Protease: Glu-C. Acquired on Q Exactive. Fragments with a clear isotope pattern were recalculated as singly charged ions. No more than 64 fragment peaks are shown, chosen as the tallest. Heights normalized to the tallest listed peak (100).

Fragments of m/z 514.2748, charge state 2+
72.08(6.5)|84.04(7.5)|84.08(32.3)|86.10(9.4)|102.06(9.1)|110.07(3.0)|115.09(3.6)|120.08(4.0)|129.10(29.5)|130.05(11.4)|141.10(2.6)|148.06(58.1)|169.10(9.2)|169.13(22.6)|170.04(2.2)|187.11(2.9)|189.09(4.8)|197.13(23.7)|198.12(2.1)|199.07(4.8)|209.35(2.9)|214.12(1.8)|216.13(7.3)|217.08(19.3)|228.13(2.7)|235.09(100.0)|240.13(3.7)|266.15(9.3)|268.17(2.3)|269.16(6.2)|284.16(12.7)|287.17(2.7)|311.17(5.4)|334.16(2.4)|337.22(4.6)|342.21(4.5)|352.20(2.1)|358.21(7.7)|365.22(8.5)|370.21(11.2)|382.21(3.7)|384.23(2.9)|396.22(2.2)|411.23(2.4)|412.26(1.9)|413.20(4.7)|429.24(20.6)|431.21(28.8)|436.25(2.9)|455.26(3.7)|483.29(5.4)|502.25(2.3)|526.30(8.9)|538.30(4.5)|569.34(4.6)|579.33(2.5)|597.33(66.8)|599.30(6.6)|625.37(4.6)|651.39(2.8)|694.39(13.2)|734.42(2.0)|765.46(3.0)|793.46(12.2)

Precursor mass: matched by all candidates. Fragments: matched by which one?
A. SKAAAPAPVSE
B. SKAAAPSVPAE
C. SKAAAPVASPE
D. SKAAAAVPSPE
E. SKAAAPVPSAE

Answer: A, SKAAAPAPVSE. Matching b and y ions: 14 for A, 8 for B, 9 for C, 6 for D and 9 for E.

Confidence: 99%
Peak identities: {"imm(V)": 72.08, "imm(E-H2O)": 84.04, "imm(K-NH3)": 84.08, "imm(E)": 102.06, "y1-H2O": 130.05, "internal AP-CO": 141.10, "y1": 148.06, "internal AP": 169.10, "internal PV-CO": 169.13, "internal VS": 187.11, "internal PV": 197.13, "b2-H2O": 198.12, "internal AAA": 214.12, "b2": 216.13, "y2-H2O": 217.08, "y2": 235.09, "internal AAP": 240.13, "internal PAP": 266.15, "internal APV": 268.17, "b3-H2O": 269.16, "internal PVS": 284.16, "b3": 287.17, "y3": 334.16, "internal KAAA": 342.21, "b4": 358.21, "internal PAPV": 365.22, "b5-H2O": 411.23, "y4-H2O": 413.20, "b5": 429.24, "y4": 431.21, "y5": 502.25, "b6": 526.30, "a7": 569.34, "b7-H2O": 579.33, "b7": 597.33, "y6": 599.30, "b8": 694.39, "a9": 765.46, "b9": 793.46}